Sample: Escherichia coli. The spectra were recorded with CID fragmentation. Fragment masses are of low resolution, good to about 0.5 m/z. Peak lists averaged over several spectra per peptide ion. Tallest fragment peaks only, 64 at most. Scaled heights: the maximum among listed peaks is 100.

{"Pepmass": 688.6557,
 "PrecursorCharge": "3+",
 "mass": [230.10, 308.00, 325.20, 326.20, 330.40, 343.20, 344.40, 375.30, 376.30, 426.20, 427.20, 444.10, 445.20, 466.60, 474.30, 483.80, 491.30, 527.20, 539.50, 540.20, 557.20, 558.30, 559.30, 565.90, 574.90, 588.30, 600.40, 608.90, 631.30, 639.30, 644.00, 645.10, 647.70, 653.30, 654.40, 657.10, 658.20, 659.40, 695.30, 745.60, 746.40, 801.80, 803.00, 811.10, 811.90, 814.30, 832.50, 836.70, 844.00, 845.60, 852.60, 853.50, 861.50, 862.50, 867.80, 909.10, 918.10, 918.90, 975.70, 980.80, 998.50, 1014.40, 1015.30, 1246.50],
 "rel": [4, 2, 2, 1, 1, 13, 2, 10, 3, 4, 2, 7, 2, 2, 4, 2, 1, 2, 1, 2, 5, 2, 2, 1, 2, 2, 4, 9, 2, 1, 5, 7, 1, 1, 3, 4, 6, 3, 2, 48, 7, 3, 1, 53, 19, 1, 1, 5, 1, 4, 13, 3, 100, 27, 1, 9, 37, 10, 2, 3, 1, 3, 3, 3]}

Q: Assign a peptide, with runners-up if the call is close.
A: NDLTMTGDYSNQHLVPMK
Match probability: 90%
Not ruled out: NDLTMTGDYSNQHIVPMK, probability 5%

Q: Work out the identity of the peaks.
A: 375.30 (y3), 474.30 (y4), 852.60 (y7), 608.90 (y10²⁺), 745.60 (y13²⁺), 811.10 (y14²⁺), 861.50 (y15²⁺), 918.10 (y16²⁺), 975.70 (y17²⁺), 230.10 (b2), 343.20 (b3), 444.10 (b4), 845.60 (b15²⁺), 909.10 (y16-H2O²⁺), 426.20 (b4-H2O), 557.20 (b5-H2O), 376.30 (y3+i), 445.20 (b4+i), 853.50 (y7+i)

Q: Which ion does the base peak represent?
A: The ion observed at m/z 861.50 is y15²⁺. It represents the last 15 residues (TMTGDYSNQHLVPMK), charge 2+.

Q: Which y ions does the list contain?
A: y3, y4, y7, y10, y13, y14, y15, y16 and y17.

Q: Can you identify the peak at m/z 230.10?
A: m/z 230.10 is due to b2, that is, the first 2 residues (ND), charge 1+.

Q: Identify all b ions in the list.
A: b2, b3, b4 and b15.